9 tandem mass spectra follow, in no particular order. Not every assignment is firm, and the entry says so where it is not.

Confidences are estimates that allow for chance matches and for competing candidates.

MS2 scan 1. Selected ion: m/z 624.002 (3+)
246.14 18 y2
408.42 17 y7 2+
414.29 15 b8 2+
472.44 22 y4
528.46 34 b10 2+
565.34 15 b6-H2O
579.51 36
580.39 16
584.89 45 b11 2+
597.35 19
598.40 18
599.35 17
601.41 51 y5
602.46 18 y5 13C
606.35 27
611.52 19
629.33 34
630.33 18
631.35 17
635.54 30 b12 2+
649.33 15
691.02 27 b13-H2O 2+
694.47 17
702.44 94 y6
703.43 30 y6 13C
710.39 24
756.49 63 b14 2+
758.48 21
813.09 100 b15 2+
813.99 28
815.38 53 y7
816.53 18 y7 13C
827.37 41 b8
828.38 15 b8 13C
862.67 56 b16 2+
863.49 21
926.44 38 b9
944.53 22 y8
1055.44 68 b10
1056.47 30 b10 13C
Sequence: VPDIGTDEVEITEILVK, probability 0.99
Modified residues: none
Formula: C83H140N18O30
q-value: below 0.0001
Order not shown by the fragments: V1-E8

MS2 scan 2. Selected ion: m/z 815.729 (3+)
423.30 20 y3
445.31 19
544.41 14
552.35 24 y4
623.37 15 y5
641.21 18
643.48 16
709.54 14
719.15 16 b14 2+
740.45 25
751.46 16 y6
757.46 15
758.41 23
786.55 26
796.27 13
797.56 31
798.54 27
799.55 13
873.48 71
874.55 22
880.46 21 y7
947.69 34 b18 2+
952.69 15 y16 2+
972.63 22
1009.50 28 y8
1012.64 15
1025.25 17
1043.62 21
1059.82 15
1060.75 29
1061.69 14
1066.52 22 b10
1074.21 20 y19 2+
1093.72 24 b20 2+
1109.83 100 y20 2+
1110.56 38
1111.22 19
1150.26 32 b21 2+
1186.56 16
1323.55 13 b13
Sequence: NIAGSVYDFVAEGIEEQAEYLK, probability 0.99
Modified residues: none
Formula: C110H165N25O38
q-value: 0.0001
Order not shown by the fragments: N1-I2, G4-V6, Y7-V10, A11-G13

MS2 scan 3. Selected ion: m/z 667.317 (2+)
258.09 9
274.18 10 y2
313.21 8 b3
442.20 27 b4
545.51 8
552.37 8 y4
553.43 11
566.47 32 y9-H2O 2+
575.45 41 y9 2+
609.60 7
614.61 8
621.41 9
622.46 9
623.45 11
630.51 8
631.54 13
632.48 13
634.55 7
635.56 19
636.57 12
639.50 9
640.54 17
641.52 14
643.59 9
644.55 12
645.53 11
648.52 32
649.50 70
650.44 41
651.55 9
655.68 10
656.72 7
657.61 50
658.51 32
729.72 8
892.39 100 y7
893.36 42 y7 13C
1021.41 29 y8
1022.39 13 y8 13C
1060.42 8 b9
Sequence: ALQEPENYDVR, probability 0.99
Modified residues: none
Formula: C57H88N16O21
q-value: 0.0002
Order not shown by the fragments: A1-L2, P5-N7, Y8-D9, V10-R11

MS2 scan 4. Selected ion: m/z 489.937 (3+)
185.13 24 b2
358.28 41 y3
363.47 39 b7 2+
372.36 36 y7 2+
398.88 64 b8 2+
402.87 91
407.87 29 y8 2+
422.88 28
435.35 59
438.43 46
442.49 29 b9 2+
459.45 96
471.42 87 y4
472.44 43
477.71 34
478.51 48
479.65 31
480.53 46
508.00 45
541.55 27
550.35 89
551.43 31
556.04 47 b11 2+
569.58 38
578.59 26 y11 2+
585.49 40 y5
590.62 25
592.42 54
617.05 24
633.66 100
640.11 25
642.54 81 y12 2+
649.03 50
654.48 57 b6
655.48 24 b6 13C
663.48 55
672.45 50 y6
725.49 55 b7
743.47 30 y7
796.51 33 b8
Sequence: ALQLDIAASNINPK, probability 0.85
Modified residues: none
Formula: C64H110N18O21
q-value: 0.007
Order not shown by the fragments: A1-L2, L4-I6, N12-K14

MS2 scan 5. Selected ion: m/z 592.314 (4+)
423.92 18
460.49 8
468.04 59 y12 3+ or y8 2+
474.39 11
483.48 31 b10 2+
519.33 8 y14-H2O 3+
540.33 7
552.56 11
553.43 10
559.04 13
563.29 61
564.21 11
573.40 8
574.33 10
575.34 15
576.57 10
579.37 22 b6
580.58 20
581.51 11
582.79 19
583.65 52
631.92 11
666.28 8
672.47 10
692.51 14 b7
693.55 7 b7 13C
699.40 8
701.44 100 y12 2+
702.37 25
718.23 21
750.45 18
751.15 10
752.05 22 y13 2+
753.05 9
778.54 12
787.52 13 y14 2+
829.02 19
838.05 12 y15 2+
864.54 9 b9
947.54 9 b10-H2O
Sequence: VPGVLLLTATPEQLGMESHFAR, probability 0.90
Modified residues: none
Formula: C106H172N28O31S
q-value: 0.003
Order not shown by the fragments: V1-L6, P11-R22

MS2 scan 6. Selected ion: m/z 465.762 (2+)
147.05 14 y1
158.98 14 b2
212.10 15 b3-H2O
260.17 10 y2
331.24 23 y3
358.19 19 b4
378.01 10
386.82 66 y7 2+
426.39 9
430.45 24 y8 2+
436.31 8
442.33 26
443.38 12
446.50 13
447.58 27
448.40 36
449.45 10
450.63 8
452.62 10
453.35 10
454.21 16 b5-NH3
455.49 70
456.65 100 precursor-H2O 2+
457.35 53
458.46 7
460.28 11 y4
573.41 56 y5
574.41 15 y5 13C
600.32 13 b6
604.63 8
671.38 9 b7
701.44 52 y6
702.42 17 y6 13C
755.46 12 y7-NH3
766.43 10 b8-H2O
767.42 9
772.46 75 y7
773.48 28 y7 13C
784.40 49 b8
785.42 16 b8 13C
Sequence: ASAQLEAIK, probability 0.99
Modified residues: none
Formula: C40H71N11O14
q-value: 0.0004
Order not shown by the fragments: none

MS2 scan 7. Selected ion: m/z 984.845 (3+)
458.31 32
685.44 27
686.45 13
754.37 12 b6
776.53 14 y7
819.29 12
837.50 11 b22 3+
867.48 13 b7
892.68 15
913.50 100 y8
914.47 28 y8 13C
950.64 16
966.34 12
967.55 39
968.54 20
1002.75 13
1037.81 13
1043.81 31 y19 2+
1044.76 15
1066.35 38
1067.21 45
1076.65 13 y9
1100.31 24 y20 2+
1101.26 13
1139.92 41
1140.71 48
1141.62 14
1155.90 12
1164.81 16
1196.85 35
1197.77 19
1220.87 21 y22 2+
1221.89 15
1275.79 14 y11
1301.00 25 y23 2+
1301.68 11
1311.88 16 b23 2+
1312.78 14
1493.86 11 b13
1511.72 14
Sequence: SQHC(cam)LQLTPVLESLAAQYHGQFILAK, probability 0.90
Modified residues: carbamidomethylation on C4
Formula: C133H210N36O38S
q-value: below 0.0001
Order not shown by the fragments: S1-H3, L5-Q6, T8-S13, L14-A15, A16-Q17, G20-F22, L24-K26

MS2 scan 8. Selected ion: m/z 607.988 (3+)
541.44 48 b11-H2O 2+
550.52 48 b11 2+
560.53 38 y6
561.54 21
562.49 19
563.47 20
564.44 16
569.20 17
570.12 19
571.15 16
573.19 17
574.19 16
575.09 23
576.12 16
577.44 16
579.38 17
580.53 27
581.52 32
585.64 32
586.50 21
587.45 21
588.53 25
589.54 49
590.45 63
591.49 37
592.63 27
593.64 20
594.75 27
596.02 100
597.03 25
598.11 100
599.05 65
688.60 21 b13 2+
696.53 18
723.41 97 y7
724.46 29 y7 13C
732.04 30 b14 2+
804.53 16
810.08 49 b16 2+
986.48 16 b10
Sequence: ELVADAATNTIYISGVGK, probability 0.60

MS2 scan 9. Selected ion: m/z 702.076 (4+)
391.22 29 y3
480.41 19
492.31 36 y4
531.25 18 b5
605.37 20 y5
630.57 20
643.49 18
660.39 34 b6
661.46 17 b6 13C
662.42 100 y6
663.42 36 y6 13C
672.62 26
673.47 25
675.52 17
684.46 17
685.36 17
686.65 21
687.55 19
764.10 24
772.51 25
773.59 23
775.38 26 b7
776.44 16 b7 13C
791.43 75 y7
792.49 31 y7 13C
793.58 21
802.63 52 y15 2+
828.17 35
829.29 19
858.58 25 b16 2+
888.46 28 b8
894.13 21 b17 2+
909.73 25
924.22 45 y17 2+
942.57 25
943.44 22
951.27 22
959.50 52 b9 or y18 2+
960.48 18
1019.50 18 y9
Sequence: GVC(cam)TLEDLADQGIDDLADIEGLTDEK, probability 0.99
Modified residues: carbamidomethylation on C3
Formula: C116H189N29O49S
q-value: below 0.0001
Order not shown by the fragments: G1-L5, D10-Q11, G12-L16, D18-I19, D24-K26

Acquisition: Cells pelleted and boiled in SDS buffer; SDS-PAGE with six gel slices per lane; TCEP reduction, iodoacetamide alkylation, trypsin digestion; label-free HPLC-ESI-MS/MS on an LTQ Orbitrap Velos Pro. Peptides were produced with trypsin as the protease. Which instrument? LTQ Orbitrap Velos. Low-resolution MS/MS; allow 0.5 m/z on fragment masses.